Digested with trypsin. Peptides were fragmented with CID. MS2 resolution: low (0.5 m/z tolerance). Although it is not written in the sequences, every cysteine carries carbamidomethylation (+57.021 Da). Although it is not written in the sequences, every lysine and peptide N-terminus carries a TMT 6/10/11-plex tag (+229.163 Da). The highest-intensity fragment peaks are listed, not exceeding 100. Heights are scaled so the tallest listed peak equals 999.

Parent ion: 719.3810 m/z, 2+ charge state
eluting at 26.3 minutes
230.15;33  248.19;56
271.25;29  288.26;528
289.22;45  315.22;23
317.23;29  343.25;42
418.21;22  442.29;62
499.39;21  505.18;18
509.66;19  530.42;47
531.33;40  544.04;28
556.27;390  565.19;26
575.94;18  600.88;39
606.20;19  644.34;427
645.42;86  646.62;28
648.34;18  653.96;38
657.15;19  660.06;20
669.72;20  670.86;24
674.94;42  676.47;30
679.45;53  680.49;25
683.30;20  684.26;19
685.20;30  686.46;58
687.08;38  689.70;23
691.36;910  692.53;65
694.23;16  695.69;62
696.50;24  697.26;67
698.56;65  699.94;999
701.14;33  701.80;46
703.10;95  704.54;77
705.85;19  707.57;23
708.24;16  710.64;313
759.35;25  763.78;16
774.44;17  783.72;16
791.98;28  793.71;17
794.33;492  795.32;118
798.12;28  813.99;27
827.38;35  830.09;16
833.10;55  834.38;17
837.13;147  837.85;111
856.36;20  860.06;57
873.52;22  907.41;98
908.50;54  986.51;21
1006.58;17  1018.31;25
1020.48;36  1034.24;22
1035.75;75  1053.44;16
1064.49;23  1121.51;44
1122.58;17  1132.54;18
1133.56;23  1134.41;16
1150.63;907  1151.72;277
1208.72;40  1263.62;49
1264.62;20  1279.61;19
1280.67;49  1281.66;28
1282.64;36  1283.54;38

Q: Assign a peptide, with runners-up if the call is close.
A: STFNDLQDLR, 99%

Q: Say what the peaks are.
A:
| m/z | ion |
|---|---|
| 1150.63 | b8 |
| 288.26 | y2 |
| 794.33 | b5 |
| 644.34 | y5 |
| 710.64 | precursor-18^2 |
| 1151.72 | b8+i |
| 795.32 | b5+i |
| 907.41 | b6 |
| 645.42 | y5+i |
| 908.50 | b6+i |
| 679.45 | b4 |
| 1263.62 | b9 |
| 1121.51 | y9 |
| 1020.48 | y8 |
| 317.23 | b1 |
| 271.25 | y2-17 |
| 565.19 | b3 |
| 759.35 | y6 |
| 680.49 | b4+i |
| 1133.56 | b8-17 |
| 418.21 | b2 |
| 873.52 | y7 |
| 856.36 | y7-17 |
| 1264.62 | b9+i |
| 1122.58 | y9+i |
| 1134.41 | b8-17+i |

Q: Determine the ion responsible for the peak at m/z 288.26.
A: The signal at m/z 288.26 is annotated y2: the last 2 residues (LR), charge 1+.

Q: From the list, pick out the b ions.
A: b1, b2, b3, b4, b5, b6, b8 and b9.